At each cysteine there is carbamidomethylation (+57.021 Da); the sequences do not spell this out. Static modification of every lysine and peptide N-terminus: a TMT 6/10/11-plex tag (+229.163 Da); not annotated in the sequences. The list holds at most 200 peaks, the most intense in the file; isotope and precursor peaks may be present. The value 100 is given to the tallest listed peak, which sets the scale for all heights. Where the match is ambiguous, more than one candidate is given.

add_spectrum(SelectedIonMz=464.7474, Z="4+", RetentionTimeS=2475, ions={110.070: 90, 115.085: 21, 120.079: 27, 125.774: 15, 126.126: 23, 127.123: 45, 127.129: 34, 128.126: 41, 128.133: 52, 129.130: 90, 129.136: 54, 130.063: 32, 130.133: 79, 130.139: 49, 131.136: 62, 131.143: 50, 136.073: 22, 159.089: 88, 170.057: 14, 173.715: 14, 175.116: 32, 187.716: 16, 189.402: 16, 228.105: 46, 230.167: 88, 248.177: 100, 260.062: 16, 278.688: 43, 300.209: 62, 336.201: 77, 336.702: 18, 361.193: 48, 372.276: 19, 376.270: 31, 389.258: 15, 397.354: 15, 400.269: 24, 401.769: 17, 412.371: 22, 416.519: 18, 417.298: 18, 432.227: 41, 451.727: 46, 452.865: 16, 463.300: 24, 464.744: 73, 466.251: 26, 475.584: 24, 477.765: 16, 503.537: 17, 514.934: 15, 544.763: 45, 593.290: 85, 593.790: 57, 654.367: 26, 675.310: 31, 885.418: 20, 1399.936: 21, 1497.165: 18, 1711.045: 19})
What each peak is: 175.116 y1; 361.193 y2; 432.227 y3; 675.310 y5; 451.727 y7++; 544.763 y8++; 593.290 y9++; 400.269 b2; 278.688 b3++; 336.201 b4++; 477.765 b6++; 475.584 b10+++; 885.418 y7-NH3; 654.367 b4-NH3; 372.276 a2; 464.744 precursor++++; 159.089 imm. W; 230.167 whole tag; 126.126 reporter; 127.123 reporter; 127.129 reporter; 128.126 reporter; 128.133 reporter; 129.130 reporter; 129.136 reporter; 130.133 reporter; 130.139 reporter; 131.136 reporter; 131.143 reporter; 336.702 b4++ 13C; 593.790 y9++ 13C
Peptide call: GLRDPWARNEAWR 99%
Bond coverage: 9 of 12
Protein match: NADH dehydrogenase [ubiquinone] 1 beta subcomplex subunit 3 (Ndufb3, Q9CQZ6)
Location: 46-58
Organism: Mus musculus
Observed mass: 1854.960 Da
Order not fixed by the main ion series: G1-L2, A7-R8, N9-E10

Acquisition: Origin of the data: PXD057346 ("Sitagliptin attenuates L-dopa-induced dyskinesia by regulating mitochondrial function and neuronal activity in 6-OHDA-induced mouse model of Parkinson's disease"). The sample under study is from Mus musculus. Sample conditions: run type: fraction series; material: striatum; mixed conditions: vehicle + L-dopa and sitagliptin + L-dopa; fraction: fraction 07. Proteins were cut into peptides with trypsin. Mass spectrometer Orbitrap Exploris 240, fragmentation HCD.